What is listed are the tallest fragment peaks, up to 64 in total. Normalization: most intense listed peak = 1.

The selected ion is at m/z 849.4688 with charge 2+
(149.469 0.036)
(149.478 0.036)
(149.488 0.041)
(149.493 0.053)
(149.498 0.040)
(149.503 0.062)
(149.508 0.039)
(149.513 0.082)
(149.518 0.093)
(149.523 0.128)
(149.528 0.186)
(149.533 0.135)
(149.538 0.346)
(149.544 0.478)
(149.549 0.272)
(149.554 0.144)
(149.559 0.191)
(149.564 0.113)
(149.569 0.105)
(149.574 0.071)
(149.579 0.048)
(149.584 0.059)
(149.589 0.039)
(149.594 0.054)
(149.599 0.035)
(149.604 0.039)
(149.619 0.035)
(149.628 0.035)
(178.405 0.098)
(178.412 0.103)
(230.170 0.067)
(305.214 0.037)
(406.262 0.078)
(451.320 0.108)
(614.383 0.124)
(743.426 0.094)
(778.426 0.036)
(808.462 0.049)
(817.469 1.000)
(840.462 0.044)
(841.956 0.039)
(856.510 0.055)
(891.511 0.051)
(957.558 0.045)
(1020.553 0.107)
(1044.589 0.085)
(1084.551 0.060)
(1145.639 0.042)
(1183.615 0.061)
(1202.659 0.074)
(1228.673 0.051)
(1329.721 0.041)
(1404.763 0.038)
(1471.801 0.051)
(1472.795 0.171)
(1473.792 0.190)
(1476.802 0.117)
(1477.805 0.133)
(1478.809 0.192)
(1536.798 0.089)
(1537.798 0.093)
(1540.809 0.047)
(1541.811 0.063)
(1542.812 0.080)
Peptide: [TMTpro]-TM[Oxidation]TSTLEYK[TMTpro]
Match confidence: 90%
Modified residues: a TMTpro tag on the N-terminus, oxidation on M2 and a TMTpro tag on K9 | Calculated monoisotopic mass: 1696.9203 Da | Mass error: +1.6 ppm | Matched intensity: 31% | Bond coverage: 8 of 8 | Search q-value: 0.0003 | Protein: CD166 antigen (ALCAM, Q13740) | Species: Homo sapiens | Precursor neutral mass: 1696.923 Da | Termini: one end was not made by the enzyme | Order not shown by the fragments: none
Peak labels:
(149.469 0.036) [?]
(149.478 0.036) [?]
(149.488 0.041) [?]
(149.493 0.053) [?]
(149.498 0.040) [?]
(149.503 0.062) [?]
(149.508 0.039) [?]
(149.513 0.082) [?]
(149.518 0.093) [?]
(149.523 0.128) [?]
(149.528 0.186) [?]
(149.533 0.135) [?]
(149.538 0.346) [?]
(149.544 0.478) [?]
(149.549 0.272) [?]
(149.554 0.144) [?]
(149.559 0.191) [?]
(149.564 0.113) [?]
(149.569 0.105) [?]
(149.574 0.071) [?]
(149.579 0.048) [?]
(149.584 0.059) [?]
(149.589 0.039) [?]
(149.594 0.054) [?]
(149.599 0.035) [?]
(149.604 0.039) [?]
(149.619 0.035) [?]
(149.628 0.035) [?]
(178.405 0.098) [?]
(178.412 0.103) [?]
(230.170 0.067) [?]
(305.214 0.037) [tag ion]
(406.262 0.078) [b1]
(451.320 0.108) [y1]
(614.383 0.124) [y2]
(743.426 0.094) [y3]
(778.426 0.036) [b5-CH4SO]
(808.462 0.049) [?]
(817.469 1.000) [prec-CH4SO^2]
(840.462 0.044) [prec-H2O^2]
(841.956 0.039) [?]
(856.510 0.055) [y4]
(891.511 0.051) [b6-CH4SO]
(957.558 0.045) [y5]
(1020.553 0.107) [b7-CH4SO]
(1044.589 0.085) [y6]
(1084.551 0.060) [b7]
(1145.639 0.042) [y7]
(1183.615 0.061) [b8-CH4SO]
(1202.659 0.074) [?]
(1228.673 0.051) [y8-CH4SO]
(1329.721 0.041) [?]
(1404.763 0.038) [?]
(1471.801 0.051) [?]
(1472.795 0.171) [?]
(1473.792 0.190) [?]
(1476.802 0.117) [?]
(1477.805 0.133) [?]
(1478.809 0.192) [?]
(1536.798 0.089) [?]
(1537.798 0.093) [?]
(1540.809 0.047) [?]
(1541.811 0.063) [?]
(1542.812 0.080) [?]

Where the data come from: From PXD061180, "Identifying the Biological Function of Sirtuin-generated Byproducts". The sample derives from Homo sapiens. The study asks whether O-acetyl-ADP-ribose, a byproduct of sirtuin deacetylation, and related metabolites bind proteins. HCT116 cell lysates were treated with water or each metabolite, heated over a temperature gradient, and the soluble proteome was quantified in one TMTpro multiplex using a proteome integral solubility (PISA) assay. The runs are basic reversed-phase fractions of that single multiplex. Cleaved with trypsin. Instrument: Orbitrap Fusion Lumos (fragmentation by HCD).